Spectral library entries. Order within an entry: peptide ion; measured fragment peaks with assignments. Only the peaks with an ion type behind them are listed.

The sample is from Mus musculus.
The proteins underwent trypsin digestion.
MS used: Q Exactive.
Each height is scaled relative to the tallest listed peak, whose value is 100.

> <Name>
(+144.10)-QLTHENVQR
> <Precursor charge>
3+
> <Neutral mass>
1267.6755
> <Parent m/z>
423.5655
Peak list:
110.071 (100.0) [imm. H],
145.108 (85.7) [tag ion],
158.093 (21.3) [y1-NH3],
175.119 (78.1) [y1],
273.168 (22.1) [b1],
286.151 (15.7) [y2-NH3],
386.252 (12.3) [b2],
402.249 (23.8) [y3],
469.290 (17.3) [b3-H2O],
516.289 (15.6) [y4],
645.326 (13.2) [y5]
$$$$
Est. probability: 0.99

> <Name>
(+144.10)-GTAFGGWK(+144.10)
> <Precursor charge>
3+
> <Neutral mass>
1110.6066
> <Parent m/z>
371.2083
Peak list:
120.081 (85.5) [imm. F],
145.108 (15.2) [tag ion],
159.092 (49.7) [imm. W],
202.130 (7.8) [b1],
230.637 (20.0) [y2-NH3++],
275.183 (10.8) [a2],
285.168 (5.5) [b2-H2O],
291.215 (100.0) [y1],
303.178 (31.3) [b2],
346.220 (24.6) [a3],
356.205 (7.1) [b3-H2O],
374.215 (67.1) [b3],
477.294 (12.7) [y2],
493.290 (7.0) [a4],
521.284 (5.8) [b4],
534.316 (7.1) [y3],
578.305 (4.3) [b5],
591.338 (10.3) [y4]
$$$$
Est. probability: 0.99

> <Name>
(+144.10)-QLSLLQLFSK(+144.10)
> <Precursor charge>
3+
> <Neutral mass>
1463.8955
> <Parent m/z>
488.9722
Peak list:
101.071 (14.6) [imm. Q],
120.081 (58.0) [imm. F],
145.108 (13.4) [tag ion],
242.150 (6.5) [int LQ],
273.168 (22.4) [b1],
291.215 (53.7) [y1],
360.237 (6.7) [y2-H2O],
378.247 (100.0) [y2],
386.252 (15.2) [b2],
455.273 (37.9) [b3-H2O],
473.284 (44.7) [b3],
507.303 (6.6) [y3-H2O],
525.315 (78.6) [y3],
558.374 (19.2) [a4],
568.358 (69.6) [b4-H2O],
586.368 (80.8) [b4],
638.400 (30.2) [y4],
699.453 (38.3) [b5],
749.431 (13.7) [y5-NH3],
827.510 (23.3) [b6]
$$$$
Est. probability: 0.99

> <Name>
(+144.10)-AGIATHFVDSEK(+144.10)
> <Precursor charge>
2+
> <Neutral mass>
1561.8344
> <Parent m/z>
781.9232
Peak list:
110.071 (51.4) [imm. H],
145.108 (43.0) [tag ion],
188.151 (9.4) [a1],
216.145 (16.1) [b1],
239.113 (16.1) [int TH],
273.168 (34.1) [b2],
285.134 (15.6) [int HF],
291.214 (100.0) [y1],
310.151 (10.1) [int ATH],
358.257 (65.9) [a3],
386.251 (56.4) [b3],
402.247 (9.7) [y2-H2O],
420.258 (11.8) [y2],
457.219 (11.5) [int ATHF],
457.289 (42.6) [b4],
507.289 (70.7) [y3],
540.326 (33.9) [b5-H2O],
558.337 (15.6) [b5],
622.316 (27.2) [y4],
667.401 (10.6) [a6],
695.397 (10.9) [b6],
721.385 (21.5) [y5],
842.467 (9.8) [b7],
868.452 (30.1) [y6],
1005.519 (8.4) [y7],
1106.556 (9.2) [y8]
$$$$
Est. probability: 0.99

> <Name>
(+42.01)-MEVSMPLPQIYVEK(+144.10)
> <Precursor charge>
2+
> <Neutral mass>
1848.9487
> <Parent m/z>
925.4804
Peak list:
102.055 (25.1) [imm. E],
104.053 (11.7) [imm. M],
136.076 (10.5) [imm. Y],
145.108 (8.5) [tag ion],
146.063 (36.5) [a1],
174.058 (82.5) [b1],
183.149 (17.9) [int PL-CO],
187.108 (7.7) [int VS],
198.124 (9.3) [int PQ-CO],
211.144 (12.2) [int PL],
226.119 (86.0) [int PQ],
291.215 (50.4) [y1],
298.139 (69.5) [int EVS-H2O],
303.101 (100.0) [b2],
316.150 (7.4) [int EVS],
339.202 (57.4) [int LPQ],
374.176 (6.8) [a3],
402.169 (28.7) [b3],
402.246 (16.4) [y2-H2O],
420.257 (48.1) [y2],
436.255 (14.0) [int PLPQ],
471.191 (52.4) [b4-H2O],
489.201 (15.6) [b4],
502.265 (22.8) [int PQIY],
510.797 (6.1) [y7++],
519.326 (40.8) [y3],
549.339 (10.8) [int PLPQI],
601.334 (8.0) [int PQIYV],
682.390 (60.8) [y4],
795.474 (31.9) [y5],
1020.585 (62.9) [y7],
1230.722 (19.5) [y9]
$$$$
Est. probability: 0.99